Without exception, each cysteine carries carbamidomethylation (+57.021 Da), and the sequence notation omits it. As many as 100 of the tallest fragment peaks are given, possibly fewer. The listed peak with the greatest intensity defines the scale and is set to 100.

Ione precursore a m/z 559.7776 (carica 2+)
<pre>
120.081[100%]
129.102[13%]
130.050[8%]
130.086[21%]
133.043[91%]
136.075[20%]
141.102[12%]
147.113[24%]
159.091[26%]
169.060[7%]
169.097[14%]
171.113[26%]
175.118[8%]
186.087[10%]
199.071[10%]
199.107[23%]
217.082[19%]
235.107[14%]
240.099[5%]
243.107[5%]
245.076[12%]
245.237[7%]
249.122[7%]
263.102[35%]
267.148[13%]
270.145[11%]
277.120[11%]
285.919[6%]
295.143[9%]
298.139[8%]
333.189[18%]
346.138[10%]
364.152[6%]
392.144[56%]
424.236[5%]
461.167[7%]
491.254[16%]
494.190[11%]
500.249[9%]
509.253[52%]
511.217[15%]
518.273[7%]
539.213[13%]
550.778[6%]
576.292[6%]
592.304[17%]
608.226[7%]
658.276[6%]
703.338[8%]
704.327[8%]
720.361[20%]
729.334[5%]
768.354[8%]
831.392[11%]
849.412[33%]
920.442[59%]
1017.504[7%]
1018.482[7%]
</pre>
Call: TPAEQTGTWK
How sure: 99%
Modified residues: none | Calculated mass: 1117.5404 Da | Precursor mass error: +0.2 ppm | Explained intensity: 41% | Backbone bonds with an ion: 8 of 9 | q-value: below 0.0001 | Protein: Apolipoprotein B-100 (APOB, P04114) | Neutral mass: 1117.541 Da | Specificity: one end was not made by the enzyme | Residues the ladder does not order: G7-T8
Peak assignments:
m/z 129.102: y1-H2O
m/z 130.086: y1-NH3
m/z 147.113: y1
m/z 159.091: immonium W
m/z 171.113: a2
m/z 199.107: b2
m/z 270.145: b3
m/z 298.139: int. PAE
m/z 333.189: y2
m/z 491.254: y4
m/z 500.249: y9-H2O²⁺
m/z 509.253: y9²⁺
m/z 550.778: parent-H2O²⁺
m/z 592.304: y5
m/z 703.338: y6-NH3
m/z 720.361: y6
m/z 768.354: b8-H2O
m/z 831.392: y7-H2O
m/z 849.412: y7
m/z 920.442: y8
m/z 1017.504: y9

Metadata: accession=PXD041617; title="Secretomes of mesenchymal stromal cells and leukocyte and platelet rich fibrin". Species sampled: Homo sapiens. The study compares the secreted proteome of human bone marrow mesenchymal stromal cells with that of leukocyte- and platelet-rich fibrin, an established growth-factor therapy, in the context of wound healing and regeneration. Conditioned media from three donors per group were analysed by label-free quantitative proteomics, with an additional pooled sample per group. The sample: material: L-PRF conditioned medium; extract: conditioned medium, 3 kDa ultrafiltration. Digest: trypsin. The spectra come from LTQ Orbitrap Elite, and fragmentation was by HCD.